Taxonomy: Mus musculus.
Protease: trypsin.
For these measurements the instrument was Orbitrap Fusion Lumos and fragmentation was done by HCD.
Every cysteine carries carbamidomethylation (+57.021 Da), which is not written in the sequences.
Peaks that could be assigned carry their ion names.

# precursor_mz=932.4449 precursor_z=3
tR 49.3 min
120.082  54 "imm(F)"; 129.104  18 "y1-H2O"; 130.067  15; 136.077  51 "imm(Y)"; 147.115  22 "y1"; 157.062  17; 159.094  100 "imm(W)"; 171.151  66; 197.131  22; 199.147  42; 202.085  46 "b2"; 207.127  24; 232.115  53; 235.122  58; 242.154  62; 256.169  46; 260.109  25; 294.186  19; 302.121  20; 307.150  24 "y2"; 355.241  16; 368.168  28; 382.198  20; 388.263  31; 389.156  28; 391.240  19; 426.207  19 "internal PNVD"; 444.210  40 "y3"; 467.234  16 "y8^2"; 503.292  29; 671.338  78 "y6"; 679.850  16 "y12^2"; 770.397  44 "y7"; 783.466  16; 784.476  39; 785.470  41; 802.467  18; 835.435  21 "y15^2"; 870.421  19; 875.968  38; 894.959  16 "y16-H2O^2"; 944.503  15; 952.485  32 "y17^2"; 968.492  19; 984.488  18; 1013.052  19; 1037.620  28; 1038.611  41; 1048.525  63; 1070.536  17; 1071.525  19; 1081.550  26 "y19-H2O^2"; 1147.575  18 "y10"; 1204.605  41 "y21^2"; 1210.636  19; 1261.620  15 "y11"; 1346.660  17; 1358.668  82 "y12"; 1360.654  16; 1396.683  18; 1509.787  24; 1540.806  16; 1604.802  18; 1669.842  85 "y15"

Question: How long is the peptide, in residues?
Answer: Residues: 24.

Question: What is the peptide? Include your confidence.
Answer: SNWDLEFPHPTLPNVDYVGGLHCK (0.99)

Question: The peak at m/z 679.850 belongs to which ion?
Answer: Peak at m/z 679.850, assigned y12^2: the last 12 residues (PNVDYVGGLHCK), charge 2+.

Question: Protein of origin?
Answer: UDP-glucuronosyltransferase 2B17 (Ugt2b17, P17717), residues 261 to 284 (not unique: other genes encoding it, 3).